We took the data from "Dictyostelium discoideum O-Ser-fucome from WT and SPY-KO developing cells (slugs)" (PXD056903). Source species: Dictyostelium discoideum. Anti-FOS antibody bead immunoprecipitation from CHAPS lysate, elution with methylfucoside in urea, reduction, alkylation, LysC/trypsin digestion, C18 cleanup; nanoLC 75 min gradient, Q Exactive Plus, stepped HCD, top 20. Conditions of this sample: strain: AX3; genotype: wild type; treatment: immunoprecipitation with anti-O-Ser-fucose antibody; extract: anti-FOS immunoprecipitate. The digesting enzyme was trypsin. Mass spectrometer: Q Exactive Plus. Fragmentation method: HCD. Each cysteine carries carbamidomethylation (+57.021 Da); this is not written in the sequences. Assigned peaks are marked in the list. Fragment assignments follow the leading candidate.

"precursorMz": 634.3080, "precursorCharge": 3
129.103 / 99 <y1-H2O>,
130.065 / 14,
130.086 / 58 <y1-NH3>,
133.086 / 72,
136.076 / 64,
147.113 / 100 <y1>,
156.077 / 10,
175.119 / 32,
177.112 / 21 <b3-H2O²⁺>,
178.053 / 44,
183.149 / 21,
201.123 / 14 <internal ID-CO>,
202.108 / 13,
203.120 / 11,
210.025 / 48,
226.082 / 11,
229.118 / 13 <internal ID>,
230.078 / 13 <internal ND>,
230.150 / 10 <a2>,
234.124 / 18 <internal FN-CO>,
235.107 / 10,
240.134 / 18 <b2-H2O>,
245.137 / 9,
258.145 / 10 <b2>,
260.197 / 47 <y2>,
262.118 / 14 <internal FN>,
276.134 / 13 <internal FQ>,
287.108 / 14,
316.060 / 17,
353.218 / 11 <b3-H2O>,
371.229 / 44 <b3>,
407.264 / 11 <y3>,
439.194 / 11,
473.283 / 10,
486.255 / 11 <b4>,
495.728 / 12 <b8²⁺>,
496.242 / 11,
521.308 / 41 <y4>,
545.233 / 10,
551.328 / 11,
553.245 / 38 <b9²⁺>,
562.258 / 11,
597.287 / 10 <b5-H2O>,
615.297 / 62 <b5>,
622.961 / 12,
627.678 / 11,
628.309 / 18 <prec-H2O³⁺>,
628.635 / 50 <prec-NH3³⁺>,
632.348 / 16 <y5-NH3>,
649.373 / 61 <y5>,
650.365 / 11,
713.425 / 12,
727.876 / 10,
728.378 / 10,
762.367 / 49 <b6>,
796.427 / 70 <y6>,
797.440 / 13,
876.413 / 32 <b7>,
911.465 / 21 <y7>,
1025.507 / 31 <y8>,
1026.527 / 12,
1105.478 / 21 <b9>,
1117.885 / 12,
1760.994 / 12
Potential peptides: {"KEIDEFNNDFQNFLK": "99%"}
Mods: none | Calculated mass: 1899.9003 Da | Precursor error: +1.0 ppm | Taxon: Dictyostelium discoideum | Precursor neutral mass: 1899.902 Da